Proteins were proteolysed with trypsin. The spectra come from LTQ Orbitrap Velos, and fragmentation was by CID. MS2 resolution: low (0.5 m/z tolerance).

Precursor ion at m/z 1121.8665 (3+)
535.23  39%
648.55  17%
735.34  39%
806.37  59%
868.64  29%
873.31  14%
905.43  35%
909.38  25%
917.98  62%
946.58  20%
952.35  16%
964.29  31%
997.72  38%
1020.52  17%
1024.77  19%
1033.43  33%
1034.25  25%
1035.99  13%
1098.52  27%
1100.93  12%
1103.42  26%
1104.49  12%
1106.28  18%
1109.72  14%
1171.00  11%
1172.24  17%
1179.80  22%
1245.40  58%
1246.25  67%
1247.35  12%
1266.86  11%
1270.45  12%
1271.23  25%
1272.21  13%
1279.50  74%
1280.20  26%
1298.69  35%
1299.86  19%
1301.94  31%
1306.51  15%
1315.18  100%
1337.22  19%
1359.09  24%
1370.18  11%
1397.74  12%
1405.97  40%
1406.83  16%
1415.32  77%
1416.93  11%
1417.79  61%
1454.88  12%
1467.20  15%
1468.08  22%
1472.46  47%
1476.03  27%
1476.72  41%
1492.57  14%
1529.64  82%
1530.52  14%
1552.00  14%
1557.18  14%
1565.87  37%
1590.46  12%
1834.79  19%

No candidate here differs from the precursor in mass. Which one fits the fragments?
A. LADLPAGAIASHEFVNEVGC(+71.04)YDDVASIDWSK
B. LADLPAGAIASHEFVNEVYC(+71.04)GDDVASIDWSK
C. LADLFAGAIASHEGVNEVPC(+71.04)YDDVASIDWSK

LADLPAGAIASHEFVNEVGC(+71.04)YDDVASIDWSK, candidate A. Tally of matched b and y ions: 25 for A, 22 for B and 21 for C.

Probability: 0.90
Fragment assignments: {"1315.18": "b25++", "1529.64": "y13", "1415.32": "b27++", "1279.50": "b24++", "917.98": "b18++", "806.37": "y7", "1472.46": "b28++ or y12", "535.23": "y4", "735.34": "y6", "1565.87": "b29++", "1298.69": "y11", "905.43": "y8", "1033.43": "b20++", "868.64": "b17++", "1476.03": "y27++", "1359.09": "b26++", "946.58": "b19++", "1834.79": "b18", "1299.86": "y11 M+1", "1020.52": "y9", "952.35": "y26+++", "1467.20": "y27-H2O++", "1557.18": "b29-NH3++ or b29-H2O++", "1530.52": "y13 M+1", "1590.46": "y29++"}